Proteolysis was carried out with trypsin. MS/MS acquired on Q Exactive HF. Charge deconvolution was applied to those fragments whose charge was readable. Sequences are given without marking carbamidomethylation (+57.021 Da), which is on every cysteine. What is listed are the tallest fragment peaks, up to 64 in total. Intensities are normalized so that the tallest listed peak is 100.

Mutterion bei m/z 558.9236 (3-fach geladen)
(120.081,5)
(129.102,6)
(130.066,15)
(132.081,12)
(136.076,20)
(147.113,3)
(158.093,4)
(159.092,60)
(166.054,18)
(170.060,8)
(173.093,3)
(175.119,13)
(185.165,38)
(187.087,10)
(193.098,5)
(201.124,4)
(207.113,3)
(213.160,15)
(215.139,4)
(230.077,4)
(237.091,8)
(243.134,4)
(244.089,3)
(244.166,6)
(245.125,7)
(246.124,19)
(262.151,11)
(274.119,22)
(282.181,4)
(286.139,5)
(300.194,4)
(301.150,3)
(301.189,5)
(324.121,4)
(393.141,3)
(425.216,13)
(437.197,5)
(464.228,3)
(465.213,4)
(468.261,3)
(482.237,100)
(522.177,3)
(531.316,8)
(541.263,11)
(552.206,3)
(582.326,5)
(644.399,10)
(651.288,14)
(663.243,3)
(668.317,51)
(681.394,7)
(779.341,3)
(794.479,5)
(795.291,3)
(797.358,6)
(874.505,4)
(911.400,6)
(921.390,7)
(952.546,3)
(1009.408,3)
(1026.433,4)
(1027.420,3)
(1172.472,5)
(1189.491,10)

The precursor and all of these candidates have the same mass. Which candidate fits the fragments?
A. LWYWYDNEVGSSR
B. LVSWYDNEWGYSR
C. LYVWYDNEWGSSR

The answer is B. Matched b and y fragment ions: 3 for A, 11 for B and 2 for C.

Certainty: confident
Fragment assignments: y4 (482.24), imm. W (159.09), y5 (668.32), a2 (185.17), SW internal (274.12), imm. Y (136.08), SW-CO internal (246.12), b2 (213.16), y5-NH3 (651.29), y1 (175.12), y3 (425.22), y2 (262.15), y9 (1189.49), y2-NH3 (245.13), y7 (911.40), y6 (797.36), y9-NH3 (1172.47), b3-H2O (282.18), DN internal (230.08), b3 (300.19), y1-NH3 (158.09), y8 (1026.43), y4-NH3 (465.21), b4-H2O (468.26), y6-H2O (779.34), YDN internal (393.14), y8-NH3 (1009.41), y4-H2O (464.23)